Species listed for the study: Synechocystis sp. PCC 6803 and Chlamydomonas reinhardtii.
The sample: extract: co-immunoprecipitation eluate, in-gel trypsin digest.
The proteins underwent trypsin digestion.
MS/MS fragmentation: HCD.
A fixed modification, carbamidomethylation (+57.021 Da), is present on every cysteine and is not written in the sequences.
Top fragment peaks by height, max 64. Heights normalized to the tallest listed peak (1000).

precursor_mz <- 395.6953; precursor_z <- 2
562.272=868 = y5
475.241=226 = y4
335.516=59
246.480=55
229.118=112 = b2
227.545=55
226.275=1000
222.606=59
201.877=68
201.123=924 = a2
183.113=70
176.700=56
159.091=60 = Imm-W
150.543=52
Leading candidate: DLSGGWR (confidence 85%); alternatively something unlisted (confidence 15%)
Modified residues: none
Formula: C34H51N11O11
Calculated mass: 789.3770 Da
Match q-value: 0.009
Species: Chlamydomonas reinhardtii
Order not shown by the fragments: D1-L2, G4-R7